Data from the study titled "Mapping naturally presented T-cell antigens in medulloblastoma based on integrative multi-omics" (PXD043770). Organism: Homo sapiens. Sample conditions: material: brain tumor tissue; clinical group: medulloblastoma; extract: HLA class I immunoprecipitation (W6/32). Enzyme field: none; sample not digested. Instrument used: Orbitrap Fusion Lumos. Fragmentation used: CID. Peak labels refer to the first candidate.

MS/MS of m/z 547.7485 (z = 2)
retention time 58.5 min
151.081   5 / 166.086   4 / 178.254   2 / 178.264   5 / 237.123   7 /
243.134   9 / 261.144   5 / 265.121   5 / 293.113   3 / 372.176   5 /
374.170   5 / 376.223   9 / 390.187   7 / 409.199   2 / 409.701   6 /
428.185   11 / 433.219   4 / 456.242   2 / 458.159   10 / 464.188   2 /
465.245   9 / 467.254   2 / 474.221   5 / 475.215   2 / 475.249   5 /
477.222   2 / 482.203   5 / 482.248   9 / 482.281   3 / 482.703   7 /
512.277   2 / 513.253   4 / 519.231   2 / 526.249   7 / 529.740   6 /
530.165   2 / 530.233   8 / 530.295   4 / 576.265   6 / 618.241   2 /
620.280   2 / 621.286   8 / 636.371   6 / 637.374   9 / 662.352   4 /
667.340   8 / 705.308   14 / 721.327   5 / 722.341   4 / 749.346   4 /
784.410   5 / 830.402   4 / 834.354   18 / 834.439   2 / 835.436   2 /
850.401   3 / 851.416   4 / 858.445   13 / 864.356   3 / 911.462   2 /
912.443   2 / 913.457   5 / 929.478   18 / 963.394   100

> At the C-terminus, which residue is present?
The residue is leucine or isoleucine (L/I).

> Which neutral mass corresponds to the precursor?
1093.482 Da; that is (m/z − 1.00728) times 2.

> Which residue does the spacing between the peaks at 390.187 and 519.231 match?
Peak-to-peak difference 129.044; matches glutamate (E), residue mass 129.043.

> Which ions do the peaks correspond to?
963.394 -> b8, 834.354 -> b7, 705.308 -> b6, 243.134 -> y2-H2O, 390.187 -> y3, 576.265 -> b5, 372.176 -> y3-H2O, 261.144 -> y2, 721.327 -> y6, 374.170 -> b3, 519.231 -> y4, 475.215 -> b4, 620.280 -> y5

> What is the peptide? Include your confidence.
FPETTEEEL (very high)

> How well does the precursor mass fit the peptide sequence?
By calculation the m/z is 547.7480, which means an error of +0.8 ppm.

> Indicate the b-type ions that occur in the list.
b3, b4, b5, b6, b7 and b8.